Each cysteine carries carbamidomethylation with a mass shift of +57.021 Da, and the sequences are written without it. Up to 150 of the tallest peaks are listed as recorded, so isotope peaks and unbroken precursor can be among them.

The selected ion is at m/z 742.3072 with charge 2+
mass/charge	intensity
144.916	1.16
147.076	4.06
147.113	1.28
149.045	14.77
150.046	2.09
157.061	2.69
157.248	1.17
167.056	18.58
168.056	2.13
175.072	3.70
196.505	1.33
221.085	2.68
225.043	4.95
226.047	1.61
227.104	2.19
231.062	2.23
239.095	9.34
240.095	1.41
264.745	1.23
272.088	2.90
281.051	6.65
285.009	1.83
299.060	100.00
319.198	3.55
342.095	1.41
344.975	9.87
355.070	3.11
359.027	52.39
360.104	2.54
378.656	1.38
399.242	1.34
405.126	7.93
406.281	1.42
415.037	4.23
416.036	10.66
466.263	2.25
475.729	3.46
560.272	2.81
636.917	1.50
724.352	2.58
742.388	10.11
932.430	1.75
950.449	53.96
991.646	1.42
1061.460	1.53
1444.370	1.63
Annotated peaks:
147.113 y1
319.198 y3
466.263 y4
724.352 y6
950.449 y8
475.729 y8²⁺
175.072 b2
405.126 b4
932.430 y8-H2O
157.061 b2-H2O
272.088 b3-H2O
147.076 a2
342.095 DDE-H2O internal
360.104 DDE internal
Proposed sequence: SSDDEPEEEFATK
Probability: 0.99
Modifications: none; Mass error: +0.0 ppm; Intensity explained: 25%; Bond coverage: 7 of 12; Organism: Caenorhabditis elegans; Observed mass: 1482.600 Da; Stretches of unproven order: P6-E7, A11-T12

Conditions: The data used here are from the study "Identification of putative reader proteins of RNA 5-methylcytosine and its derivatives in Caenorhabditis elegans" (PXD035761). The origin of the sample is Caenorhabditis elegans. Conditions of this sample: material: whole worm lysate, RNA bait pulldown; time: gravid adult; medium: NGM plates with E. coli HB101. Digestion enzyme: trypsin. The instrument in this experiment was Q Exactive. Fragment m/z values are singly charged equivalents where a charge could be assigned, and as recorded otherwise.